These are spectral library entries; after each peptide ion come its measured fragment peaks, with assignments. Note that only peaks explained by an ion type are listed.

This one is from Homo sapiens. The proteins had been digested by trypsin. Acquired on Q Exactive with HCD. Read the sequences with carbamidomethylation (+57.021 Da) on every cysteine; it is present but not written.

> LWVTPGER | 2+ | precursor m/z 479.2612
* 102.06 / 3 E immonium
* 112.09 / 5 R-NH3 immonium
* 155.08 / 4 int. PG
* 158.09 / 3 y1-NH3
* 159.09 / 21 W immonium
* 173.13 / 3 int. VT-CO
* 175.12 / 27 y1
* 183.11 / 4 int. VT-H2O
* 201.12 / 9 int. VT
* 229.62 / 3 y4^2+
* 258.16 / 6 int. WV-CO
* 272.17 / 47 a2
* 284.12 / 4 int. PGE
* 286.15 / 4 int. WV
* 300.17 / 42 b2
* 414.21 / 4 y7-NH3^2+
* 441.21 / 18 y4-NH3
* 458.23 / 36 y4
* 559.28 / 40 y5
* 640.34 / 6 y6-H2O
* 658.35 / 100 y6
* 844.43 / 15 y7
Confidence: 0.99

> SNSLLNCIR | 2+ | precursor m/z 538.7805
* 112.09 / 13 R-NH3 immonium
* 174.09 / 15 a2
* 175.12 / 62 y1
* 185.05 / 20 b2-NH3
* 202.08 / 85 b2
* 271.10 / 44 b3-H2O
* 272.09 / 11 b3-NH3
* 289.11 / 28 b3
* 562.28 / 77 y4
* 675.36 / 100 y5
* 788.44 / 44 y6
* 875.47 / 67 y7
Confidence: 0.99

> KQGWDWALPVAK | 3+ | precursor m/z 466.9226
* 120.08 / 81 b2-H2O^2+
* 129.10 / 77 y1-H2O
* 130.09 / 29 y1-NH3
* 147.11 / 50 y1
* 159.09 / 100 W immonium
* 169.13 / 52 int. PV-CO
* 197.13 / 39 int. PV
* 200.14 / 15 y2-H2O
* 207.64 / 25 y4^2+
* 218.15 / 73 y2
* 268.17 / 48 int. PVA
* 414.27 / 94 y4
* 527.36 / 31 y5
* 598.39 / 41 y6
* 615.28 / 24 b5
* 872.40 / 16 b7
Confidence: 0.99

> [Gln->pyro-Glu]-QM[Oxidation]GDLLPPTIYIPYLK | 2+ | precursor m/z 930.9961
* 129.10 / 4 y1-H2O
* 147.11 / 5 y1
* 195.07 / 6 b2-CH4SO
* 259.07 / 16 b2
* 260.19 / 7 y2
* 296.16 / 4 int. PPT
* 316.09 / 12 b3
* 409.24 / 6 int. LPPT
* 431.12 / 100 b4
* 516.21 / 8 a5
* 520.31 / 22 y4
* 544.20 / 13 b5
* 572.30 / 12 int. PPTIY
* 602.85 / 14 y10^2+
* 685.39 / 27 int. PPTIYI
* 1204.69 / 41 y10
Confidence: 0.99

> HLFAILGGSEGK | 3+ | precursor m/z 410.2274
* 102.05 / 8 E immonium
* 110.07 / 75 H immonium
* 115.05 / 5 int. GG
* 117.07 / 4 int. GS-CO
* 129.10 / 31 y1-H2O
* 130.09 / 7 y1-NH3
* 143.12 / 6 int. LG-CO
* 145.06 / 3 int. GS
* 147.11 / 12 y1
* 171.11 / 6 int. LG
* 184.07 / 6 int. GGS-H2O
* 186.12 / 15 y2-H2O
* 187.11 / 3 y2-NH3
* 199.07 / 8 int. SE-H2O
* 201.60 / 2 y4-H2O^2+
* 202.08 / 7 int. GGS
* 204.13 / 57 y2
* 210.61 / 2 y4^2+
* 217.08 / 4 int. SE
* 223.15 / 38 a2
* 230.11 / 4 y5-H2O^2+
* 251.15 / 65 b2
* 256.09 / 3 int. GSE-H2O
* 261.16 / 6 int. LF
* 274.10 / 4 int. GSE
* 315.17 / 24 y3-H2O
* 332.20 / 5 int. LFA
* 333.17 / 10 y3
* 380.21 / 30 b3-H2O
* 398.22 / 32 b3
* 402.19 / 4 y4-H2O
* 420.21 / 12 y4
* 441.26 / 6 a4
* 459.22 / 3 y5-H2O
* 469.25 / 89 b4
* 477.23 / 19 y5
* 516.24 / 6 y6-H2O
* 534.25 / 100 y6
* 554.34 / 16 a5
* 582.34 / 38 b5
* 647.33 / 23 y7
Confidence: 0.99